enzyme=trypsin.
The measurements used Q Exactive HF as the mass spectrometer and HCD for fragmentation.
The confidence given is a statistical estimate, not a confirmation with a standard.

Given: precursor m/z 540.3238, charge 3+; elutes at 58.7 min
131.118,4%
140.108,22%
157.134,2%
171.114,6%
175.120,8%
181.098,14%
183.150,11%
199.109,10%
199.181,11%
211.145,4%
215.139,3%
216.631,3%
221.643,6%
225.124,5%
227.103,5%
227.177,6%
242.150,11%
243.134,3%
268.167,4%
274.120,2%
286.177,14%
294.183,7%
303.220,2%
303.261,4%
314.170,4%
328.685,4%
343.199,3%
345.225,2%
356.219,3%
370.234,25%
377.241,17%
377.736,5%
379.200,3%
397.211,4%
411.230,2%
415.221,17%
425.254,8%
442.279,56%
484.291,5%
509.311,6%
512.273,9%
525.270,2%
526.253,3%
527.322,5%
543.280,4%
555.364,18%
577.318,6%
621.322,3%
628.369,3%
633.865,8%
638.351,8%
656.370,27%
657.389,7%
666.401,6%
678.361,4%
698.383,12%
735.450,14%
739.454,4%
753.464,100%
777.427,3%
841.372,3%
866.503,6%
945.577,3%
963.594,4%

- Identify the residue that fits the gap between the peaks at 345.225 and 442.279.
  Here the gap is 97.054, a match for proline (P) with its residue mass of 97.053.

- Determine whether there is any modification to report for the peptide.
  Yes. What should be reported: propionylation on K4.

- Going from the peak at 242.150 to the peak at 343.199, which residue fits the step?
  Subtraction gives 101.049, which matches the residue mass of threonine (T) (101.048).

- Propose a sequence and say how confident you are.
  IQTK(prop)EPLPTLPLGR
Certainty: probable
Close rivals: nothing close

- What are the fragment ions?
  171.114,LG internal
175.120,y1
181.098,PT-H2O internal
183.150,PL-CO internal
199.109,PT internal
211.145,PL internal
215.139,TL internal
221.643,y4^2+
225.124,b2-NH3
227.103,EP internal
242.150,b2
268.167,PLG internal
286.177,TK(prop) internal
314.170,K(prop)E internal
328.685,b5^2+
343.199,b3
345.225,y3
397.211,TK(prop)E-H2O internal
415.221,TK(prop)E internal
425.254,y4-NH3
442.279,y4
509.311,b4-H2O
512.273,TK(prop)EP internal
527.322,b4
543.280,QTK(prop)E internal
555.364,y5
628.369,a5
638.351,b5-H2O
656.370,b5
735.450,y7-H2O
753.464,y7
866.503,b7

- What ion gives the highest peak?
  Assignment for m/z 753.464: y7, i.e. the last 7 residues (PTLPLGR), charge 1+.

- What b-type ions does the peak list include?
  b2, b3, b4, b5 and b7.

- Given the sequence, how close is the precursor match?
  The deviation from the calculated m/z of 540.3224 is +2.6 ppm.

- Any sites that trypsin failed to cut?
  No missed sites.